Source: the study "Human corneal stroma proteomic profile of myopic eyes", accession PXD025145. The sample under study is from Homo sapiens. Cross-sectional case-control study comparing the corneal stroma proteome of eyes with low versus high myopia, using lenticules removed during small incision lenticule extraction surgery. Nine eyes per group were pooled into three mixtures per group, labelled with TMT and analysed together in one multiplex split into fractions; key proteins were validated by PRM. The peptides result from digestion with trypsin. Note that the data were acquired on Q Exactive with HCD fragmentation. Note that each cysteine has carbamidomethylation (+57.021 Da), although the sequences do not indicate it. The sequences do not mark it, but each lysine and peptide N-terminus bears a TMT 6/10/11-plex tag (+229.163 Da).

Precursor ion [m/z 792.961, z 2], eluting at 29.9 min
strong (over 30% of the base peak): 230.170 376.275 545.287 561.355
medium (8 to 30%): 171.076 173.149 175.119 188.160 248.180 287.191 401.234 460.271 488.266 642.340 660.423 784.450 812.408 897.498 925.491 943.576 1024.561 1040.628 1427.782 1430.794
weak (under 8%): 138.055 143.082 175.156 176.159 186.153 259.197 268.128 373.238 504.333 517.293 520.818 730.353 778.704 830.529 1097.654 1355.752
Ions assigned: 376.28 (y1+), 504.33 (y2+), 561.36 (y3+), 660.42 (y4+), 830.53 (y6+), 943.58 (y7+), 1040.63 (y8+), 520.82 (y8++), 1097.65 (y9+), 287.19 (b1+), 401.23 (b2+), 488.27 (b3+), 545.29 (b4+), 642.34 (b5+), 812.41 (b7+), 925.49 (b8+), 1024.56 (b9+), 259.20 (a1+), 373.24 (a2+), 460.27 (a3+), 517.29 (a4+), 897.50 (a8+), 784.45 (precursor-NH3++), 143.08 (int P[+15.9949]G-CO), 171.08 (int P[+15.9949]G), 268.13 (int GPP[+15.9949]), 230.17 (intact tag)
Best match: GNSGPP[+15.9949]GIVGQK 0.90
Modifications: oxidation on P6
Chemical formula: C63[13C]8H119N17[15N]2O21
Share of listed intensity explained: 82%
Bond coverage: 11 of 11
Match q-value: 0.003
Species: Homo sapiens
Observed mass: 1583.907 Da